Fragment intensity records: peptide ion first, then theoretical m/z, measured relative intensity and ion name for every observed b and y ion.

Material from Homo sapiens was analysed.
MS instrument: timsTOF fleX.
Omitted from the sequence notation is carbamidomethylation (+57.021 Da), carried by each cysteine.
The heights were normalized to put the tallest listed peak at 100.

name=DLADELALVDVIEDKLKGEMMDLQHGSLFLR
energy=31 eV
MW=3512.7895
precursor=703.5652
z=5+
M/Z	Abund [%]	annotation
229.118	37	b2
300.155	48	b3
415.238	29	y7^2
535.809	52	y9^2
544.225	37	b5
593.322	52	y10^2
635.388	24	y5
657.309	33	b6
658.843	35	y11^2
692.409	41	y6
724.363	45	y12^2
728.346	15	b7
788.884	75	y13^2
817.395	42	y14^2
820.425	100	b15^2
829.468	48	y7
841.430	16	b8
881.442	17	y15^2
937.984	56	y16^2
940.499	31	b9
957.526	33	y8
1055.526	15	b10
1070.611	44	y9
1124.067	42	y19^2
1180.609	8	y20^2
1287.656	5	y22^2

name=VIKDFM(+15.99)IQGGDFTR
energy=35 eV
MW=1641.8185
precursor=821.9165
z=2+
M/Z	Abund [%]	annotation
423.235	61	y3
456.282	40	b4
603.350	100	b5
652.305	31	y6
750.385	45	b6
780.363	96	y7
863.470	34	b7
893.448	63	y8
991.528	76	b8
1040.483	27	y9
1048.550	46	b9
1187.551	82	y10
1302.578	15	y11

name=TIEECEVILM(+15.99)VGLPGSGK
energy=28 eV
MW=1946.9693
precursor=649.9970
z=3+
M/Z	Abund [%]	annotation
348.188	51	y4
431.229	79	y9^2
445.241	79	y5
473.224	35	b4
487.771	49	y10^2
544.313	82	y11^2
558.325	48	y6
615.346	100	y7
714.414	61	y8
738.383	49	y14^2
762.297	50	b6
861.366	50	b7
861.450	91	y9
867.426	41	y16^2
974.450	49	b8
974.534	50	y10
1087.534	30	b9
1087.618	23	y11
1186.686	17	y12

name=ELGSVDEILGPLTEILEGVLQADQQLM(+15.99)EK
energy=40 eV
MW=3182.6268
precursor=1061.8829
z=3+
M/Z	Abund [%]	annotation
423.191	41	y3
536.275	47	y4
610.303	62	y10^2
664.333	40	y5
730.325	54	b7
752.869	47	y13^2
792.392	35	y6
843.409	57	b8
907.419	57	y7
956.494	45	b9
978.456	11	y8
1013.515	49	b10
1086.067	79	y19^2
1106.515	72	y9
1114.578	67	y20^2
1171.120	37	y21^2
1219.599	100	y10
1375.689	67	y12
1399.231	63	y25^2

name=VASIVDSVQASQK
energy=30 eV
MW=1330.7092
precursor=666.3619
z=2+
M/Z	Abund [%]	annotation
258.145	13	b3
371.229	74	b4
433.241	81	y4
470.297	76	b5
561.299	57	y5
660.367	73	y6
747.400	57	y7
771.425	33	b8
862.427	100	y8
899.483	61	b9
961.495	86	y9
1074.579	13	y10
1161.611	41	y11

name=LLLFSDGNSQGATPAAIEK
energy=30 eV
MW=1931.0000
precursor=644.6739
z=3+
M/Z	Abund [%]	annotation
227.175	35	b2
276.155	19	y2
314.687	29	y6^2
340.259	33	b3
389.239	32	y3
460.277	26	y4
487.328	31	b4
493.269	50	y10^2
531.314	34	y5
574.360	36	b5
622.318	31	y13^2
628.366	75	y6
689.387	32	b6
723.347	12	y15^2
729.414	98	y7
746.408	27	b7
796.881	43	y16^2
800.451	50	y8
853.423	24	y17^2
857.473	100	y9
860.451	64	b8
947.483	50	b9
985.531	8	y10
1072.563	5	y11
1075.542	30	b10
1132.563	22	b11
1186.606	19	y12
1203.600	37	b12
1243.628	6	y13
1304.648	5	b13

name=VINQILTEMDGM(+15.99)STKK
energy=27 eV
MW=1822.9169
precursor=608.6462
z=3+
M/Z	Abund [%]	annotation
327.203	84	b3
376.255	11	y3
455.261	43	b4
521.731	82	y9^2
628.797	22	y11^2
667.344	25	y6
681.429	66	b6
685.339	78	y12^2
749.368	98	y13^2
782.371	47	y7
782.477	45	b7
806.389	53	y14^2
862.932	100	y15^2
913.412	61	y8
1042.454	40	y9
1143.502	62	y10
1256.586	22	y11

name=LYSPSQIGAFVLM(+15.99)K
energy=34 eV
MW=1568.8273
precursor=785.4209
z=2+
M/Z	Abund [%]	annotation
277.155	8	b2
294.148	32	y2
364.187	29	b3
407.232	14	y3
506.301	35	y4
548.271	31	b5
653.369	52	y5
676.330	36	b6
724.406	25	y6
781.428	100	y7
789.414	57	b7
846.436	18	b8
894.512	39	y8
917.473	16	b9
1022.570	33	y9
1064.541	17	b10
1109.602	16	y10
1163.609	26	b11
1206.655	53	y11
1276.694	4	b12
1293.687	35	y12
1423.729	3	b13

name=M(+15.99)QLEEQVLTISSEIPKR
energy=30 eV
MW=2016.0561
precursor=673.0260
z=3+
M/Z	Abund [%]	annotation
365.216	99	y6^2
389.185	33	b3
400.267	42	y3
518.228	49	b4
642.393	49	y5
647.271	56	b5
729.425	21	y6
750.425	98	y13^2
775.329	18	b6
814.946	58	y14^2
816.457	52	y7
871.488	100	y15^2
929.541	54	y8
935.518	25	y16^2
987.482	69	b8
1030.589	27	y9
1143.673	54	y10

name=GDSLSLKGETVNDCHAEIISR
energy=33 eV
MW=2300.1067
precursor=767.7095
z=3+
M/Z	Abund [%]	annotation
460.204	55	b5
488.319	49	y4
493.248	63	y8^2
617.362	64	y5
658.820	100	b13^2
688.399	65	y6
707.841	82	y12^2
772.362	93	y13^2
800.873	49	y14^2
825.458	9	y7
842.883	76	b16^2
864.920	48	y15^2
921.462	67	y16^2
963.947	31	b18^2
964.978	83	y17^2
985.488	48	y8
988.495	25	b10

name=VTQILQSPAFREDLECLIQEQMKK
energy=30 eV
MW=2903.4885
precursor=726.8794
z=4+
M/Z	Abund [%]	annotation
329.182	44	b3
442.266	65	b4
555.350	17	b5
653.828	46	y10^2
663.349	8	y5
770.441	53	b7
791.408	55	y6
864.452	60	b15^2
904.492	66	y7
1017.576	26	y8
1068.035	77	y17^2
1111.551	100	y18^2
1175.580	16	y19^2
1288.664	51	y21^2

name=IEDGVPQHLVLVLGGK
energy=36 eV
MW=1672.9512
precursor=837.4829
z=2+
M/Z	Abund [%]	annotation
374.240	67	y4
415.182	70	b4
473.308	48	y5
514.251	99	b5
586.392	72	y6
611.304	100	b6
685.461	65	y7
739.362	34	b7
935.604	12	y9
989.505	55	b9
1088.573	37	b10
1160.715	62	y11
1300.726	33	b12
1413.810	31	b13

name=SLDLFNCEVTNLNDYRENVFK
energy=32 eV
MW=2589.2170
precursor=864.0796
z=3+
M/Z	Abund [%]	annotation
294.181	34	y2
316.150	44	b3
429.234	48	b4
478.253	60	y7^2
507.293	26	y4
576.303	85	b5
649.330	45	y10^2
690.346	37	b6
706.352	43	y11^2
756.876	41	y12^2
806.410	54	y13^2
850.376	23	b7
870.931	55	y14^2
950.947	65	y15^2
955.500	24	y7
979.419	5	b8
1007.968	95	y16^2
1042.473	49	b17^2
1070.526	27	y8
1078.487	14	b9
1081.502	100	y17^2
1138.044	64	y18^2
1184.569	19	y9
1195.558	80	y19^2
1222.563	13	b20^2
1293.578	10	b11